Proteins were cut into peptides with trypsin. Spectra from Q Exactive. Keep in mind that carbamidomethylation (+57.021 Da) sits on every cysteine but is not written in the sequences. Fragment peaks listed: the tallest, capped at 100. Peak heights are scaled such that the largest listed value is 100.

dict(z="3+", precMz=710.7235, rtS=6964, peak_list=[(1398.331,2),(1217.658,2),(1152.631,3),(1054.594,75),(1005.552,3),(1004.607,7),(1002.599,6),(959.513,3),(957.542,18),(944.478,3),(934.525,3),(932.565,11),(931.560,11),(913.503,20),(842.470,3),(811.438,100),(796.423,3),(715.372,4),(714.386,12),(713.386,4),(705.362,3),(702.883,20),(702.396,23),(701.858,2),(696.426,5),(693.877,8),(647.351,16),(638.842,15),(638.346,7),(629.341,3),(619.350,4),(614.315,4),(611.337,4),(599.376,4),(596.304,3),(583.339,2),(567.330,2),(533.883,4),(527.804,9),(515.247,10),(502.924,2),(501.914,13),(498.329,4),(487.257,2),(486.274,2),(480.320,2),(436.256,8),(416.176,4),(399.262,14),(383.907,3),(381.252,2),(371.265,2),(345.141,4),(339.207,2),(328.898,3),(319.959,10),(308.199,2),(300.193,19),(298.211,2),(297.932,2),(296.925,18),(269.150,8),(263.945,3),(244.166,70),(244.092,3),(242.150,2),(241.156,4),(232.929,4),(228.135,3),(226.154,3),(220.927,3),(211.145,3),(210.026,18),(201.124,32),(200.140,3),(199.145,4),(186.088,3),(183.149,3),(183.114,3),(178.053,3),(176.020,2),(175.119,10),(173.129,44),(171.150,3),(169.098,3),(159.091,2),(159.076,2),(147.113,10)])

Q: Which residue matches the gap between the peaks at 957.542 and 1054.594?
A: A difference of 97.052 is observed; it matches proline (P), residue mass 97.053.

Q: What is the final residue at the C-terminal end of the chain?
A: Lysine, written K.

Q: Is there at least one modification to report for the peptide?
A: No, none to report.

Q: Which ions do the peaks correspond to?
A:
* 1054.594 = y9
* 244.166 = y2
* 173.129 = a2
* 201.124 = b2
* 913.503 = b9
* 300.193 = b3
* 957.542 = y8
* 399.262 = b4
* 714.386 = internal PLQFID
* 147.113 = y1
* 527.804 = y9++
* 436.256 = internal PPLQ
* 416.176 = internal TENA
* 345.141 = internal TEN
* 199.145 = internal VV
* 599.376 = b6
* 498.329 = b5
* 619.350 = y5
* 842.470 = b8
* 211.145 = internal PL
* 244.092 = internal EN
* 183.149 = internal PL-CO
* 226.154 = y2-H2O
* 171.150 = internal VV-CO
* 183.114 = b2-H2O
* 186.088 = internal NA
* 298.211 = internal VVV
* 381.252 = b4-H2O
* 1217.658 = y10
* 308.199 = internal PPL
* 339.207 = internal PLQ
* 486.274 = internal PLQF
* 371.265 = a4
* 480.320 = b5-H2O
* 242.150 = internal LQ

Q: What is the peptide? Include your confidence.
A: TVVVVTENAYPPLQFIDPK - high, 99%

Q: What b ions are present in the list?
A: b2, b3, b4, b5, b6, b8 and b9.

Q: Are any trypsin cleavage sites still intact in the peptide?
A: There are none.

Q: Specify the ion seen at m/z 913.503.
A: The peak at m/z 913.503 comes from b9, that is, the first 9 residues (TVVVVTENA), charge 1+.

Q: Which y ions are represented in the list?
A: y1, y2, y5, y8, y9 and y10.